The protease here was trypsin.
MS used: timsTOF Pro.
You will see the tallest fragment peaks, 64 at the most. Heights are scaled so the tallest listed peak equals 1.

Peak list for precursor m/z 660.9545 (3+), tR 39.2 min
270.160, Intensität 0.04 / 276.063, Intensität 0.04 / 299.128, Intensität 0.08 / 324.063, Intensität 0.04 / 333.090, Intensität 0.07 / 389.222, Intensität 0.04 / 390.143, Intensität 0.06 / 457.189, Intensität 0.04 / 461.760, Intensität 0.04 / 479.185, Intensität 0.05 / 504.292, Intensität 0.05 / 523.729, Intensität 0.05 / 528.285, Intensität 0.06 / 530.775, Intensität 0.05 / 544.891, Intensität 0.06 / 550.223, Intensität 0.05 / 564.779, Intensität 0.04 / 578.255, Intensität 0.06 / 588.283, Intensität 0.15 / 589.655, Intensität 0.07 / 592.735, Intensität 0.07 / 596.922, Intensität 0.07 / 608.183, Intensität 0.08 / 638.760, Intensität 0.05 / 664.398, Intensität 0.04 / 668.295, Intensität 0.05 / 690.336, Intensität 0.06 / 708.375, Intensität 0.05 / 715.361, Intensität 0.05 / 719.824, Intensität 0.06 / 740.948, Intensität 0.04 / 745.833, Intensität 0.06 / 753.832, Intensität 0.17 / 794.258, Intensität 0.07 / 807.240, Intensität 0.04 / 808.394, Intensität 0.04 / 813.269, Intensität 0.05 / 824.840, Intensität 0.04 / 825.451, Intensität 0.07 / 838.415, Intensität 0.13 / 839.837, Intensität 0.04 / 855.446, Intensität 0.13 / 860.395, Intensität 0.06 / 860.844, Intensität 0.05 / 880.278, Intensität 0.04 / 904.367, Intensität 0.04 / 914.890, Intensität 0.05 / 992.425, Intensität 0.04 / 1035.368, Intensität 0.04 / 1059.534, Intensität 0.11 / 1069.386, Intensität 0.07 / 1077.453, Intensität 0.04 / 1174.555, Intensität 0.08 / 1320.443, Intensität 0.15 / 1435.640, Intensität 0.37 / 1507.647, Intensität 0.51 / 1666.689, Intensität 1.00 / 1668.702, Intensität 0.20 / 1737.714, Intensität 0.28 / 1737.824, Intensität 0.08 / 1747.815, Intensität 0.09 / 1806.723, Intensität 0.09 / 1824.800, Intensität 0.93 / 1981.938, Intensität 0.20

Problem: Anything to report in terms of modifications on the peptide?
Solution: Yes, it bears carbamidomethylation on C5 and carbamidomethylation on C8.

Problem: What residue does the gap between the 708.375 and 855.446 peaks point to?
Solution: Delta = 147.071; match: phenylalanine (F) (residue mass 147.068).

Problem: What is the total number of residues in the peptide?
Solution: It contains 17 residues.

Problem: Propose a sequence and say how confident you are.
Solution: GVSAC(cam)ATC(cam)DGFFYRNQK
Reliability: 0.99
Competing matches: n/a

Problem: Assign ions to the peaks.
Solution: 1666.69: y13, 1824.80: y15, 1435.64: y11, 1737.71: y14, 753.83: y12++, 838.42: y6-NH3, 855.45: y6, 1059.53: y8, 1174.56: y9, 390.14: internal SAC(cam)A, 528.29: y4-NH3, 708.38: y5, 389.22: y3, 457.19: b5-H2O, 904.37: y15-NH3++, 276.06: internal C(cam)D, 824.84: y13-H2O++

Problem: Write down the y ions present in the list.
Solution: y3, y5, y6, y8, y9, y11, y12, y13, y14 and y15.